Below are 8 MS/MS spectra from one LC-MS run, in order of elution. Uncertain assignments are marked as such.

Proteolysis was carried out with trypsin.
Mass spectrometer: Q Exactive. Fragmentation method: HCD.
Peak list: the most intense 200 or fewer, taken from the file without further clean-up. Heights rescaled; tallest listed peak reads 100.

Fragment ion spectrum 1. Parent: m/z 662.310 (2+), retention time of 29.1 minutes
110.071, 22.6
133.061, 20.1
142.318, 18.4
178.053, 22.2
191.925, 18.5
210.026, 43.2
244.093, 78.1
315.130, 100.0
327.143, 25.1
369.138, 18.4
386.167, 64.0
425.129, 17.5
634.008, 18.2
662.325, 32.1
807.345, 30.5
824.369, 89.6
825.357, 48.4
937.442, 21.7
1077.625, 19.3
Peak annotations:
| m/z | ion |
|---|---|
| 327.143 | y3 +HNG |
| 824.369 | y8 |
| 937.442 | y9 +L |
| 244.093 | b2 +DQ |
| 315.130 | b3 +A |
| 386.167 | b4 +A |
| 807.345 | y8-NH3 |
| 369.138 | b4-NH3 |
| 110.071 | imm(H) |
Assignment: DQAALPANNTHNG isolated at M+1 - very likely, 90%
Monoisotopic mass: 1321.6011 Da; Bond coverage: 5 of 12; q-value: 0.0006; Measured neutral mass: 1322.605 Da (M+1 peak)

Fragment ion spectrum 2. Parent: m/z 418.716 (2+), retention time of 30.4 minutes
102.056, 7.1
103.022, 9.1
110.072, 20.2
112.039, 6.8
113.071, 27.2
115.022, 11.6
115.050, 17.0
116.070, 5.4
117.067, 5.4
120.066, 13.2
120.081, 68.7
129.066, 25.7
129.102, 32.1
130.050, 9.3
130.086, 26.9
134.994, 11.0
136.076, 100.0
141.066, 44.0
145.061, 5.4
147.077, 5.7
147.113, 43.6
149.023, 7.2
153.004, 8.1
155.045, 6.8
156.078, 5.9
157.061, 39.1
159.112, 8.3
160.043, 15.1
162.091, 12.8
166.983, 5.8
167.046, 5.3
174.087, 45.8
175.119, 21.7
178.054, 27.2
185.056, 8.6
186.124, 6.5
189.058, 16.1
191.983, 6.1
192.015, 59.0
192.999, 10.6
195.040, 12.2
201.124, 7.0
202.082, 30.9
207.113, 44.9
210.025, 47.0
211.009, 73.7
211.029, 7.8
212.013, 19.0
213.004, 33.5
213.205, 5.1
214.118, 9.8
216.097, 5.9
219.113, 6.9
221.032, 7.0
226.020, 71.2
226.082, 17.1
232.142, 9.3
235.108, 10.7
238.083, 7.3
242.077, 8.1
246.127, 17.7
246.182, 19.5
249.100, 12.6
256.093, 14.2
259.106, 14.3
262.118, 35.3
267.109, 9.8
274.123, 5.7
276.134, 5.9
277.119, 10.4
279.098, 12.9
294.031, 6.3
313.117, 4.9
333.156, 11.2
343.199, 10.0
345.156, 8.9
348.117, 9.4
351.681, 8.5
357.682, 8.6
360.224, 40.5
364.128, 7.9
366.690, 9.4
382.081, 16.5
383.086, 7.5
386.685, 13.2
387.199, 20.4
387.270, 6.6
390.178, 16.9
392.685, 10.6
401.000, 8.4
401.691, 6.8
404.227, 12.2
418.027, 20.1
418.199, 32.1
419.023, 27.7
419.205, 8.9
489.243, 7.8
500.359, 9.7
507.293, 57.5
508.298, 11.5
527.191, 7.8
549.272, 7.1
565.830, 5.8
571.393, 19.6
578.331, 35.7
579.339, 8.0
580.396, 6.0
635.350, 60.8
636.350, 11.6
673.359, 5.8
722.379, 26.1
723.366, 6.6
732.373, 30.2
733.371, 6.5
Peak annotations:
| m/z | ion |
|---|---|
| 147.113 | y1 +K |
| 246.182 | y2 +V |
| 360.224 | y3 +N |
| 507.293 | y4 +F |
| 578.331 | y5 +A |
| 635.350 | y6 +G |
| 722.379 | y7 +S |
| 202.082 | b2 +NS |
| 259.106 | b3 +G |
| 129.102 | y1-H2O |
| 130.086 | y1-NH3 |
| 343.199 | y3-NH3 |
| 185.056 | b2-NH3 |
| 242.077 | b3-NH3 |
| 313.117 | b4-NH3 |
| 174.087 | a2 |
| 216.097 | SGA internal |
| 276.134 | GAF internal |
| 333.156 | AFN internal |
| 390.178 | GAFN internal |
| 120.081 | imm(F) |
| 508.298 | y4 13C |
| 579.339 | y5 13C |
| 636.350 | y6 13C |
Assignment: NSGAFNVK - near certain, 99%
Monoisotopic mass: 835.4188 Da; Bond coverage: 7 of 7; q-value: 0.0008; Measured neutral mass: 835.417 Da; Cleavage: one end was not made by the enzyme

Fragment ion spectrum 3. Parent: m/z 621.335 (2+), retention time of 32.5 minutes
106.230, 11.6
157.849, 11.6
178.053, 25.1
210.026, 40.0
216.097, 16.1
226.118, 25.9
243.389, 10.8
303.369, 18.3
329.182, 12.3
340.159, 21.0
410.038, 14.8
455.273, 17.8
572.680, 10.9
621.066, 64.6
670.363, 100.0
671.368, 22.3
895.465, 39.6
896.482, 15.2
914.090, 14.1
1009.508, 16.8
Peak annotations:
| m/z | ion |
|---|---|
| 455.273 | b4 |
| 670.363 | b6 +TN |
| 895.465 | b8 +PQ |
| 1009.508 | b9 +N |
| 329.182 | y3-H2O |
| 216.097 | TN internal |
| 226.118 | PQ internal |
| 340.159 | NPQ internal |
| 671.368 | b6 13C |
Assignment: RQAVTNPQNTL - very likely, 85%
Monoisotopic mass: 1240.6524 Da; Bond coverage: 4 of 10; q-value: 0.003; Measured neutral mass: 1240.655 Da; Cleavage: one end was not made by the enzyme

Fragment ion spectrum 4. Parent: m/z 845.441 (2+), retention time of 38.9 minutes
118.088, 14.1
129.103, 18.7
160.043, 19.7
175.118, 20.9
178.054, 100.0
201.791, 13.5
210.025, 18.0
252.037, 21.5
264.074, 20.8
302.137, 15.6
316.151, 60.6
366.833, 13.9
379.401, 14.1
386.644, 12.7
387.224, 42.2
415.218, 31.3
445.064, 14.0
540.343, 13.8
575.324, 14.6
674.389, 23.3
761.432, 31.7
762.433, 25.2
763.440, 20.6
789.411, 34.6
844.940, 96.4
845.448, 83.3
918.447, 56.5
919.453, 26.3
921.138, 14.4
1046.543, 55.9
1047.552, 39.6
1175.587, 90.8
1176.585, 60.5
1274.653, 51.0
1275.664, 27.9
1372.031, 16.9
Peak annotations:
| m/z | ion |
|---|---|
| 175.118 | y1 +R |
| 575.324 | y5 |
| 674.389 | y6 +V |
| 789.411 | y7 +D |
| 918.447 | y8 +E |
| 1046.543 | y9 +K |
| 1175.587 | y10 +E |
| 1274.653 | y11 +V |
| 316.151 | b3 +LSD |
| 415.218 | b4 +V |
| 387.224 | a4 |
| 844.940 | precursor²⁺ |
| 845.448 | precursor²⁺ 13C |
| 919.453 | y8 13C |
| 1047.552 | y9 13C |
| 1176.585 | y10 13C |
| 1275.664 | y11 13C |
Assignment: LSDVVEKEDVSEAIR isolated at M+1 - near certain, 99%
Monoisotopic mass: 1687.8628 Da; Bond coverage: 9 of 14; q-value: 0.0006; Measured neutral mass: 1688.867 Da (M+1 peak)

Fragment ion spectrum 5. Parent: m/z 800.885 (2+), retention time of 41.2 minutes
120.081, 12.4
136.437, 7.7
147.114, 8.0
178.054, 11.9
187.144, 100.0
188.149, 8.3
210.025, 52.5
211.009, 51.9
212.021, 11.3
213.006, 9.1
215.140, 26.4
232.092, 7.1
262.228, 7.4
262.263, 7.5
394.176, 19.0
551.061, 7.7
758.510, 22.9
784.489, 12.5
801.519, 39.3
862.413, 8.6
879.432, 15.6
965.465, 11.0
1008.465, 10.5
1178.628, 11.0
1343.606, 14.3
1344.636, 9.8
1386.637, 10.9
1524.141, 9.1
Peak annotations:
| m/z | ion |
|---|---|
| 147.114 | y1 +K |
| 394.176 | y3 +SC[Carbamidomethyl] |
| 879.432 | y7 |
| 1008.465 | y8 +E |
| 1386.637 | y12 |
| 215.140 | b2 +TI |
| 862.413 | y7-NH3 |
| 187.144 | a2 |
| 232.092 | SGS internal |
| 120.081 | imm(F) |
| 188.149 | a2 13C |
Assignment: TISGSFESLQR[Deamidated]SC[Carbamidomethyl]K - likely, 80%
Measured neutral mass: 1599.755 Da

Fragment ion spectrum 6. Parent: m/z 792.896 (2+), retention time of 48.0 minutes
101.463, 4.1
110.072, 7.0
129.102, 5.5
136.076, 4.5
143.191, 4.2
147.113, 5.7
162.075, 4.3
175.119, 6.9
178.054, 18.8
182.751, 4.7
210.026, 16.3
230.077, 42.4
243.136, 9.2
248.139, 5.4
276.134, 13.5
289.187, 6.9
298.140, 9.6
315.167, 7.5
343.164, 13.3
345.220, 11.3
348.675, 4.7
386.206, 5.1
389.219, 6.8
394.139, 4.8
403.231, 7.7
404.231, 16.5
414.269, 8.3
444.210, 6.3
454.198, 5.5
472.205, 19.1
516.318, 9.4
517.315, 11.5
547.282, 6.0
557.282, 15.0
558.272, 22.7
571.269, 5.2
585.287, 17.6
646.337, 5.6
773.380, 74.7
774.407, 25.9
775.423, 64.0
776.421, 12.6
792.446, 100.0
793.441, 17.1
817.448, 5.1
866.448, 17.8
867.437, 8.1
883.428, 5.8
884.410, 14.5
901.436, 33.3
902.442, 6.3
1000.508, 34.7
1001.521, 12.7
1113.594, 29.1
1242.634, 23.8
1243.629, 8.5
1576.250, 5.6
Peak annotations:
| m/z | ion |
|---|---|
| 175.119 | y1 +R |
| 345.220 | y3 +AV |
| 547.282 | y5 +SD |
| 773.380 | y7 +PE |
| 901.436 | y8 +Q |
| 1000.508 | y9 +V |
| 1113.594 | y10 +L |
| 1242.634 | y11 +E |
| 230.077 | b2 +N[Deamidated]N |
| 343.164 | b3 +I |
| 472.205 | b4 +E |
| 585.287 | b5 +L |
| 883.428 | y8-H2O |
| 884.410 | y8-NH3 |
| 454.198 | b4-H2O |
| 315.167 | a3 |
| 444.210 | a4 |
| 243.136 | IE internal |
| 902.442 | y8 13C |
| 1243.629 | y11 13C |
Assignment: N[Deamidated]NIELVQPESDAVR - toss-up, 55% / NN[Deamidated]IELVQPESDAVR - toss-up, 45%
Measured neutral mass: 1583.777 Da

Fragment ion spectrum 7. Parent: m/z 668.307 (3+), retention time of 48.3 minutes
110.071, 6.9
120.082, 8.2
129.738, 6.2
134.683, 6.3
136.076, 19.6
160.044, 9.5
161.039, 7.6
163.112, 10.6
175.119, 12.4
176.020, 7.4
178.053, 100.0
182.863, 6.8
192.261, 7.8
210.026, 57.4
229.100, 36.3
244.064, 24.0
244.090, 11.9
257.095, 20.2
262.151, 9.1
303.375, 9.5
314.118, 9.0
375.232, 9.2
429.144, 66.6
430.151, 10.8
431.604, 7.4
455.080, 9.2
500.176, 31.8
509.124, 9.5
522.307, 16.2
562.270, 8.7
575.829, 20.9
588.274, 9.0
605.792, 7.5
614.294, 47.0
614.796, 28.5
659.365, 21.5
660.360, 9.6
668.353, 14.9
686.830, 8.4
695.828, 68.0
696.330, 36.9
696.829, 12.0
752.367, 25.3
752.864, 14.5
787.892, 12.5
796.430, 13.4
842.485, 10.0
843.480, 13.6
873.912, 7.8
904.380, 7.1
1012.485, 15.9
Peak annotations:
| m/z | ion |
|---|---|
| 175.119 | y1 +R |
| 262.151 | y2 +S |
| 375.232 | y3 +I |
| 522.307 | y4 +F |
| 659.365 | y5 +H |
| 796.430 | y6 +H |
| 1012.485 | y8 +SE |
| 614.294 | y10²⁺ +SQ |
| 695.828 | y11²⁺ +Y |
| 752.367 | y12²⁺ +L |
| 787.892 | y13²⁺ +A |
| 873.912 | y15²⁺ +GD |
| 257.095 | b2 +C[Pyro-carbamidomethyl]I |
| 314.118 | b3 +G |
| 429.144 | b4 +D |
| 500.176 | b5 +A |
| 562.270 | y9-NH3²⁺ |
| 605.792 | y10-NH3²⁺ |
| 686.830 | y11-H2O²⁺ |
| 229.100 | a2 |
| 110.071 | imm(H) |
| 120.082 | imm(F) |
| 136.076 | imm(Y) |
| 430.151 | b4 13C |
| 614.796 | y10²⁺ 13C |
| 696.330 | y11²⁺ 13C |
| 696.829 | y11²⁺ 13C2 |
| 752.864 | y12²⁺ 13C |
Assignment: C[Pyro-carbamidomethyl]IGDALYSQSEHHFISR - likely, 75%
Measured neutral mass: 2001.899 Da

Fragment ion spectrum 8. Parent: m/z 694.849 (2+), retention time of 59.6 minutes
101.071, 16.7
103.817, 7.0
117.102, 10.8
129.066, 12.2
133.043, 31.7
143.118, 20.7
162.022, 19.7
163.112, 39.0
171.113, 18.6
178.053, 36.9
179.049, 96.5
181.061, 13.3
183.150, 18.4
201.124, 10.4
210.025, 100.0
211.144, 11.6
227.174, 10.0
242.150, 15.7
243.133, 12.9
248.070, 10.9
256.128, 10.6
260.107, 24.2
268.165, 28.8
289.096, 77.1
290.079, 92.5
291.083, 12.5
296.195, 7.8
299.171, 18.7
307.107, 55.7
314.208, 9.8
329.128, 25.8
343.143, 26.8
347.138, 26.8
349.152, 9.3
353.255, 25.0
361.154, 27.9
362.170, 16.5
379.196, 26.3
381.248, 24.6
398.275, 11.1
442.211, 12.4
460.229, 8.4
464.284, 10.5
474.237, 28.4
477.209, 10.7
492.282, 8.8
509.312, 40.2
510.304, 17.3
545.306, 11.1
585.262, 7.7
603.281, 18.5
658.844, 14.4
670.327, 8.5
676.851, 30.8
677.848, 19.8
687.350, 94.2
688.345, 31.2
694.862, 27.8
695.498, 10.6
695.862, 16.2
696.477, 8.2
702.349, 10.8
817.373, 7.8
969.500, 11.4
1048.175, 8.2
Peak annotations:
| m/z | ion |
|---|---|
| 179.049 | y1 +C[Carbamidomethyl] |
| 307.107 | y2 +Q |
| 477.209 | y4 +GL |
| 687.350 | y6 +PL |
| 260.107 | b2 +VC[Carbamidomethyl] |
| 347.138 | b3 +S |
| 702.349 | b6 +LLE |
| 969.500 | b9 +PLG |
| 289.096 | y2-H2O |
| 290.079 | y2-NH3 |
| 670.327 | y6-NH3 |
| 329.128 | b3-H2O |
| 442.211 | b4-H2O |
| 268.165 | PLG internal |
| 296.195 | SLL-H2O internal |
| 299.171 | GLQ internal |
| 314.208 | SLL internal |
| 343.143 | C[Carbamidomethyl]SL-H2O internal |
| 361.154 | C[Carbamidomethyl]SL internal |
| 381.248 | PLGL internal |
| 474.237 | C[Carbamidomethyl]SLL internal |
| 509.312 | PLGLQ internal |
| 101.071 | imm(Q) |
| 133.043 | imm(C(cam)) |
| 291.083 | y2-NH3 13C |
Assignment: VC[Carbamidomethyl]SLLEPLGLQC[Carbamidomethyl] - near certain, 99%
Monoisotopic mass: 1387.6840 Da; Bond coverage: 7 of 11; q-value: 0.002; Organism: Homo sapiens; Measured neutral mass: 1387.683 Da; Cleavage: one end was not made by the enzyme